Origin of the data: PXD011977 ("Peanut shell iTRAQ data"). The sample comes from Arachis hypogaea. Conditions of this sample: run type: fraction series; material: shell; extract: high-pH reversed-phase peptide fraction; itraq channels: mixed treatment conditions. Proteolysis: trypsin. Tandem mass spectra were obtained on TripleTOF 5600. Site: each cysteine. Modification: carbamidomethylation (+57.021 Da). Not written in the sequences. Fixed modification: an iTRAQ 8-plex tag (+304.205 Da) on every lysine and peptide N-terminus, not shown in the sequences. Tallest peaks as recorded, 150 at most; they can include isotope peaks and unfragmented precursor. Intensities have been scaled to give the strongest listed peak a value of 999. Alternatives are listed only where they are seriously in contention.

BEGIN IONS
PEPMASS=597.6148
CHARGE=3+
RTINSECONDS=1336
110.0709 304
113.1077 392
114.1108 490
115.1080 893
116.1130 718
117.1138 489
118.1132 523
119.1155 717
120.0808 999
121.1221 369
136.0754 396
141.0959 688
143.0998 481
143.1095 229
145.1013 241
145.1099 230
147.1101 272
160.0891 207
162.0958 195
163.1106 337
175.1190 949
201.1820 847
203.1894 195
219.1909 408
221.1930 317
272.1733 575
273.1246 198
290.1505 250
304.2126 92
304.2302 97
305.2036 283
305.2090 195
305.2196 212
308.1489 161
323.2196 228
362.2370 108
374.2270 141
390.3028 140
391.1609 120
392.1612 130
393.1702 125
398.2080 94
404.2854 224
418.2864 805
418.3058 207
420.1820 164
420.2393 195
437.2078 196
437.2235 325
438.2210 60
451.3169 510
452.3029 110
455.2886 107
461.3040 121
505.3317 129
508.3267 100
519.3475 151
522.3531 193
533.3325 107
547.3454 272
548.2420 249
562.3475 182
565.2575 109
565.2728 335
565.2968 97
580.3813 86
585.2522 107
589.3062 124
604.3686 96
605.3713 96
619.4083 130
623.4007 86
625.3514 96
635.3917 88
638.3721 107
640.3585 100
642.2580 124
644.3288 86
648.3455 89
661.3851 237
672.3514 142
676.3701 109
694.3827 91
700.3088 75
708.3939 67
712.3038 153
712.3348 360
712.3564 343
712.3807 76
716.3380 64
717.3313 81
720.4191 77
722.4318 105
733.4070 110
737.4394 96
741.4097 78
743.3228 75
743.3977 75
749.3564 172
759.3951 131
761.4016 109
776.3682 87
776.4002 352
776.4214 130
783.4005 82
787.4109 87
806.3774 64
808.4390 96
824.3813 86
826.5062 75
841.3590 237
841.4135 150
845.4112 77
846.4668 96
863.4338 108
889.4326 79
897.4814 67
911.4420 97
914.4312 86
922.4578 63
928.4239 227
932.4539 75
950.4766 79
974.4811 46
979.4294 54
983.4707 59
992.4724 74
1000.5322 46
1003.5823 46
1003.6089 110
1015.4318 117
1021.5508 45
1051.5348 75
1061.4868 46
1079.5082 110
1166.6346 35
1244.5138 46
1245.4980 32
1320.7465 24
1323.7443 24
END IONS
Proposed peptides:
1) LEGGDSSEFQFDR 0.99
Molecular formula: C70[13C]7H115N20[15N]O28; Mass error: -11.2 ppm; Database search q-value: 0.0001; Residues the ladder does not order: L1-E2
Matched peaks: [(113.11, "reporter"), (114.11, "reporter"), (115.11, "reporter"), (116.11, "reporter"), (117.11, "reporter"), (118.11, "reporter"), (119.12, "reporter"), (121.12, "reporter"), (175.12, "y1"), (273.12, "y2-NH3"), (290.15, "y2"), (390.30, "a1"), (391.16, "internal-QFD"), (420.18, "y3-NH3"), (437.21, "y3"), (519.35, "a2"), (547.35, "b2"), (548.24, "y4-NH3"), (565.27, "y4"), (585.25, "y10-H2O^2"), (604.37, "b3"), (661.39, "b4"), (712.33, "y5"), (776.40, "b5"), (863.43, "b6"), (928.42, "y7"), (932.45, "b7-H2O"), (950.48, "b7"), (1015.43, "y8"), (1061.49, "b8-H2O"), (1079.51, "b8"), (1244.51, "y11")]